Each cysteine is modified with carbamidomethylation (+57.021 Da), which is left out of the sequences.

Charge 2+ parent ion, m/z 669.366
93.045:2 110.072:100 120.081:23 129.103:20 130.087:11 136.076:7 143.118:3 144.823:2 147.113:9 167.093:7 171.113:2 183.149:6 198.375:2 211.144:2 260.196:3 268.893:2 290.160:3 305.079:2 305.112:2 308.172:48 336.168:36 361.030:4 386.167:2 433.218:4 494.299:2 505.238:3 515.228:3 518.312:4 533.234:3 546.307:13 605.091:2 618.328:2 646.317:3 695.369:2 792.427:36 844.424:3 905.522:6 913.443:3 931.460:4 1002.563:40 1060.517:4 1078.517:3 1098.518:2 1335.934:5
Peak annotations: y1 +K (147.113), y2 +I (260.196), y4 +SF (494.299), y6 +SN (695.369), y7 +P (792.427), y8 +L (905.522), y9 +P (1002.563), b3 +(fo)-LGH (336.168), b4 +P (433.218), b5 +L (546.307), b8 +PSN (844.424), b9 +S (931.460), b10 +F (1078.517), y1-H2O (129.103), y1-NH3 (130.087), b9-H2O (913.443), b10-H2O (1060.517), a2 (171.113), a3 (308.172), a5 (518.312), int. PL-CO (183.149), int. PL (211.144), int. PSNS (386.167), int. PSNSF (533.234), int. PSNSFI (646.317), H immonium (110.072), F immonium (120.081)
Hits:
  (fo)-LGHPLPSNSFIK - 75%
Precursor neutral mass: 1336.717 Da

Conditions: The sample under study is from Sordaria macrospora. The study compares the proteomes of wild-type Sordaria macrospora sexual spores (ascospores) and vegetative mycelium to understand spore stress resistance. Three biological replicates per stage were analysed by label-free quantitative LC-MS after gel fractionation of each sample. Recorded for this sample: genotype: wild type; medium: SWG medium. The digest was prepared with trypsin. Data were collected with HCD fragmentation on Q Exactive HF.